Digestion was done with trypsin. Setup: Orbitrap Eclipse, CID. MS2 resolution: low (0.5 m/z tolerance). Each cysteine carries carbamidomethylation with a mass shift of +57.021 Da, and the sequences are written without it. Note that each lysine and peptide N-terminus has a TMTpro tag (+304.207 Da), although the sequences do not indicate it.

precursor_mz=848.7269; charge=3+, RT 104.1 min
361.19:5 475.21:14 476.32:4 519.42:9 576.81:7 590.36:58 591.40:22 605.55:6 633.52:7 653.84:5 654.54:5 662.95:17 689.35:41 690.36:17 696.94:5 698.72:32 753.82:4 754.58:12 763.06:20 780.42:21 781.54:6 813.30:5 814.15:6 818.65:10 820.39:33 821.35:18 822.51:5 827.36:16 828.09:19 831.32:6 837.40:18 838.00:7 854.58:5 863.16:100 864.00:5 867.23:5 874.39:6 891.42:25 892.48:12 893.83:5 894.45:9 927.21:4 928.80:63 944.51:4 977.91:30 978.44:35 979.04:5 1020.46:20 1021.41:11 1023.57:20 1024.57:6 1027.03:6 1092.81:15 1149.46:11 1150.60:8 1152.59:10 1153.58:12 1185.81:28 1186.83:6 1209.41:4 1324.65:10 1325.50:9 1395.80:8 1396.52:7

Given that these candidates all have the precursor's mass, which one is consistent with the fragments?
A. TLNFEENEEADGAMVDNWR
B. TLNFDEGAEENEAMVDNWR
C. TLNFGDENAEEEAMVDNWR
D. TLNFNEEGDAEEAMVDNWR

Best fit: D
The b and y ions that match come to 13 for A, 13 for B, 14 for C and 18 for D.

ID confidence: 99%
Assigned peaks:
863.16 → b13²⁺
928.80 → b14²⁺
590.36 → y4
689.35 → y5
978.44 → b15²⁺
820.39 → y6
698.72 → b10²⁺
1185.81 → b18²⁺
891.42 → y7
591.40 → y4+i
780.42 → b4
1023.57 → b6
763.06 → b11²⁺
1020.46 → y8
821.35 → y6+i
690.36 → y5+i
662.95 → b9²⁺
827.36 → b12²⁺
1092.81 → b17²⁺
475.21 → y3
892.48 → y7+i
1021.41 → y8+i
1149.46 → y9
1324.65 → b9
1152.59 → b7
818.65 → b12-H2O²⁺
519.42 → b2
1325.50 → b9+i
894.45 → b5
1395.80 → b10
1150.60 → y9+i
633.52 → b3
1024.57 → b6+i
781.54 → b4+i
361.19 → y2
653.84 → b9-H2O²⁺
696.94 → y12²⁺
753.82 → b11-H2O²⁺
476.32 → y3+i